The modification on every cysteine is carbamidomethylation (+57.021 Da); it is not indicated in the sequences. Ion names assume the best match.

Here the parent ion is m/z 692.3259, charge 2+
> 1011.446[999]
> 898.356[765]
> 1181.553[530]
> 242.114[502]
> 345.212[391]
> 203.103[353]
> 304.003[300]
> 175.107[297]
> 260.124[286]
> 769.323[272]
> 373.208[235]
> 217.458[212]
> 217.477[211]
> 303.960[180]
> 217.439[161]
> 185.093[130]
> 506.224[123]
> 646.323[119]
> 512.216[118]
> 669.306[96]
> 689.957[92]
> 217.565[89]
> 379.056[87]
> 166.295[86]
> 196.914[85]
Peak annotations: 769.323 (y6) | 898.356 (y7 +E) | 1011.446 (y8 +I) | 506.224 (y8^2) | 1181.553 (y10 +GI) | 203.103 (b2 +TT) | 260.124 (b3 +G) | 373.208 (b4 +I) | 185.093 (b2-18) | 242.114 (b3-18) | 175.107 (a2) | 345.212 (a4)
Peptide: TTGIIEEQ[Deamidated]FGCK 0.50; or anything else 0.50

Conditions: Sampled organism(s): Danio rerio. Cleavage enzyme: trypsin. For these measurements the instrument was Q Exactive HF and fragmentation was done by HCD.